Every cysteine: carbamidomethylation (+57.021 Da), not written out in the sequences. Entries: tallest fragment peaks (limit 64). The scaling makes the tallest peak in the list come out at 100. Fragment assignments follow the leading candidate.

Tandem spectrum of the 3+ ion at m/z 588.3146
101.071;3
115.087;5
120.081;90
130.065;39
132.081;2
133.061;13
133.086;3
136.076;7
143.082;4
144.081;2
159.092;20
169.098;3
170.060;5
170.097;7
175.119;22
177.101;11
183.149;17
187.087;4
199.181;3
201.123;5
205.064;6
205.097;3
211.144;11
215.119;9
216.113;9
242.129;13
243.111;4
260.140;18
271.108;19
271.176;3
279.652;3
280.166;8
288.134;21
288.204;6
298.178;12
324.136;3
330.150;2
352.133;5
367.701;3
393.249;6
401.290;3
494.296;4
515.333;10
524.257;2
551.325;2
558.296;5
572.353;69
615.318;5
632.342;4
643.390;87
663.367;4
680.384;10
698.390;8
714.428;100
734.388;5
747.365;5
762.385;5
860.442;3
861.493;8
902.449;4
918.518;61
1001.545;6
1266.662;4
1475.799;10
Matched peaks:
175.12	y1 +R
288.20	y2 +L
401.29	y3 +L
515.33	y4 +N
572.35	y5 +G
643.39	y6 +A
714.43	y7 +A
861.49	y8 +F
918.52	y9 +G
1475.80	y14
288.13	b2 +WT
698.39	b6
902.45	b8 +M[Oxidation]G
271.18	y2-NH3
680.38	b6-H2O
260.14	a2
115.09	internal AA-CO
143.08	internal AA
177.10	internal GF-CO
183.15	internal PL-CO
201.12	internal LS
205.06	internal M[Oxidation]G
205.10	internal GF
211.14	internal PL
243.11	internal AGN
280.17	internal PLS-H2O
298.18	internal PLS
352.13	internal M[Oxidation]GF
558.30	internal PLSLM[Oxidation]
615.32	internal PLSLM[Oxidation]G
120.08	imm F
159.09	imm W
Ranking:
  WTPLSLM[Oxidation]GFAAGNLLR, probability 0.99
Modified residues: oxidation on M7 | Elemental formula: C81H127N21O21S | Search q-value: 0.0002 | Residues whose order the peaks leave open: W1-T2, P3-L6

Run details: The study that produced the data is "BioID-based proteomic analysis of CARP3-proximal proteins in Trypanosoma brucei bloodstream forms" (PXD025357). The origin of the sample is Trypanosoma brucei. Digestion protease: trypsin. Which instrument? Q Exactive. Peaks come from MaxQuant's processed lists, in which most multiply charged fragments are given as 1+.